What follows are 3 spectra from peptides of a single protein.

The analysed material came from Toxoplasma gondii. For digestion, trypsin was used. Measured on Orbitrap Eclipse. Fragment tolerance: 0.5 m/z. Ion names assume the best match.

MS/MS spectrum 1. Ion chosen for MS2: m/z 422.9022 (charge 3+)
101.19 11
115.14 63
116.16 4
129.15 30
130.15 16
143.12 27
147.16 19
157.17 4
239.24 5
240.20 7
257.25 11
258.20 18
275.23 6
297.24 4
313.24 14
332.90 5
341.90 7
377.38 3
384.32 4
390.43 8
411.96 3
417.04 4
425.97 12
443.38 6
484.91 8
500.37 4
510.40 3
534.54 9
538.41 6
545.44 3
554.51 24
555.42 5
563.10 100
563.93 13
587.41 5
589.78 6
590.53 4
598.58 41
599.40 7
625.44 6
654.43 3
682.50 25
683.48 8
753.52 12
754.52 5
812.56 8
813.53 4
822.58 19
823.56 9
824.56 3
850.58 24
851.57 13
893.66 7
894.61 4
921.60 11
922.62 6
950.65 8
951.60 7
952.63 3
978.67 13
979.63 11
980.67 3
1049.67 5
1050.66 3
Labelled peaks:
115.14: a(2)
129.15: y(1)-H2O
143.12: b(2)
147.16: y(1)
257.25: y(2)-H2O
258.20: y(2)-NH3
275.23: y(2)
384.32: b(8) 2+
443.38: y(4)
484.91: y(9) 2+
500.37: y(5)
534.54: y(10) 2+
563.10: y(11) 2+
587.41: y(6)
598.58: y(12) 2+
812.56: y(8)
813.53: y(8) isotope
921.60: b(10)
922.62: b(10) isotope
1049.67: y(10)-H2O
1050.66: y(10)-H2O isotope
ID: AAGVRPQSGPAQK, probability 0.99

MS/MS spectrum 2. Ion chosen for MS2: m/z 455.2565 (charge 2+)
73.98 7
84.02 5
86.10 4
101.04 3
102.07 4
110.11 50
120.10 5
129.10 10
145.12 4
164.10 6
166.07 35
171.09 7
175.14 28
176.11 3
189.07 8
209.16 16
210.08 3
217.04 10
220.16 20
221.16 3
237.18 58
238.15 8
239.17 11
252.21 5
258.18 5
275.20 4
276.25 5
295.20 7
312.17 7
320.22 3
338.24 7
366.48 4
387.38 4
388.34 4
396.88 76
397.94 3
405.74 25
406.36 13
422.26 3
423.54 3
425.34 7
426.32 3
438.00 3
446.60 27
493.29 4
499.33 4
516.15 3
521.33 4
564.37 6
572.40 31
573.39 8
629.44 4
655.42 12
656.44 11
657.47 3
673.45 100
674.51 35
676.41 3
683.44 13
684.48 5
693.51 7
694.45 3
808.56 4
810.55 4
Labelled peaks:
86.10: immonium L/I
110.11: immonium H
120.10: immonium F
175.14: y(1)
209.16: a(2)
220.16: b(2)-NH3
237.18: b(2)
295.20: y(2)-NH3
312.17: y(2)
320.22: b(3)-H2O
338.24: b(3)
396.88: y(6)-H2O 2+
405.74: y(6) 2+
425.34: y(3)
446.60: p-H2O 2+
572.40: y(4)
573.39: y(4) isotope
655.42: y(5)-H2O
673.45: y(5)
674.51: y(5) isotope
810.55: y(6)
ID: VHTFIHR, probability 0.99

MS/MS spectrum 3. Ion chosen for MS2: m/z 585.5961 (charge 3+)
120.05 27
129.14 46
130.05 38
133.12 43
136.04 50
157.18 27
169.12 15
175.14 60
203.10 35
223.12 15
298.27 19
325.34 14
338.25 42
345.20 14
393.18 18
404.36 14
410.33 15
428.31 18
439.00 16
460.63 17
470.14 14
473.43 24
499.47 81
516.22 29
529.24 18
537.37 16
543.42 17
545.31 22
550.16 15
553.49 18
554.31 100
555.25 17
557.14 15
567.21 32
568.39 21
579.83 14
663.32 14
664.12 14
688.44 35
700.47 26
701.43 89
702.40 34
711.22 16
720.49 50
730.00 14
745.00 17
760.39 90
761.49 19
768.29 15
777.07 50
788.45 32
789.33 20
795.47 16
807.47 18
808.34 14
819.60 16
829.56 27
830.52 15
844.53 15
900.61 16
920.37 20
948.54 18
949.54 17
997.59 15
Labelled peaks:
120.05: immonium F
136.04: immonium Y
157.18: y(1)-H2O
175.14: y(1)
203.10: b(2)
298.27: b(3)-H2O
338.25: y(2)
404.36: b(7) 2+
545.31: b(5)
554.31: y(4)
555.25: y(4) isotope
579.83: p-H2O 3+
700.47: b(12)-H2O 2+
701.43: y(5)
702.40: y(5) isotope
720.49: y(11) 2+
777.07: y(12) 2+
788.45: y(6)
789.33: y(6) isotope
807.47: b(7)
948.54: y(7)
ID: TTIKTDM[+15.9949]C[+57.0215]SFSEYR, probability 0.99

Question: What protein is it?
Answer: Ribosomal protein RPL24 (TGRH88_028180, A0A7J6K9H7).

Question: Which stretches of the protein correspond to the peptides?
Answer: TTIKTDMCSFSEYR (6-19), VHTFIHR (35-41), AAGVRPQSGPAQK (128-140).

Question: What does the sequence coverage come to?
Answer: Residue count: 34 covered of 155 total (22%).